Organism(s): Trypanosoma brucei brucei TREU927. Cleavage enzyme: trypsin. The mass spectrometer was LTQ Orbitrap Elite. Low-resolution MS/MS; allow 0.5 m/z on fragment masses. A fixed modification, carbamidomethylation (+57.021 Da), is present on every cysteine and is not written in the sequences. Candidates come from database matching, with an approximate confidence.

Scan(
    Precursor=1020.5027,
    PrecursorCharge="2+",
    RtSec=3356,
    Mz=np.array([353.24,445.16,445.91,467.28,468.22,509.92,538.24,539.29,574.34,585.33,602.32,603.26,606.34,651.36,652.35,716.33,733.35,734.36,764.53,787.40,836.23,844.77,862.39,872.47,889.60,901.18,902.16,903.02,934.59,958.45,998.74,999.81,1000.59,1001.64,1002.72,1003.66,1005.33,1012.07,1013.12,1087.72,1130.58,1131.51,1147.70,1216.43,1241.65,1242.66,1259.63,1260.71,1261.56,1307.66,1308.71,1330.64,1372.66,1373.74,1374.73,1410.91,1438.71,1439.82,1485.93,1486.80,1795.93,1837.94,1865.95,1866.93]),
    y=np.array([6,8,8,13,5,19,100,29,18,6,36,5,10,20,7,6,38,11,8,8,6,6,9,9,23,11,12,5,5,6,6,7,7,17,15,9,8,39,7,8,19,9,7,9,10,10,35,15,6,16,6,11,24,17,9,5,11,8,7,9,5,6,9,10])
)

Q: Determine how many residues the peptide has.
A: Residues: 17.

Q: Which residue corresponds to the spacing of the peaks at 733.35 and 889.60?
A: Difference 156.25, in line with arginine (R) (residue mass 156.10).

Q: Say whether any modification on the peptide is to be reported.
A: Yes, the peptide bears cyclisation to pyroglutamate on the N-terminus.

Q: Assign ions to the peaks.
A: b5 538.24; y6 733.35; y5 602.32; y10-NH3 1259.63; b5 M+1 539.29; y11-NH3 1372.66; y7 889.60; b6 651.36; y9-NH3 1130.58; y8++ 509.92; y9++ 574.34; y11-NH3 M+1 1373.74; b11 1307.66; y10-NH3 M+1 1260.71; b4 467.28; y6 M+1 734.36; b12 1438.71; y15++ 901.18; b16 M+1 1866.93; y7-NH3 872.47; b16 1865.95; y9-NH3 M+1 1131.51; b12 M+1 1439.82; y13++ 787.40; b7 764.53; b6 M+1 652.35; y8-H2O 1000.59; y9 1147.70; y6-NH3 716.33; b11 M+1 1308.71; b3 353.24; a16 1837.94; y5-NH3 585.33; b4 M+1 468.22; y5 M+1 603.26

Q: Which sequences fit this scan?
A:
#1 [Gln->pyro-Glu]-QQLNALLEEERMPMQAR (confidence 99%)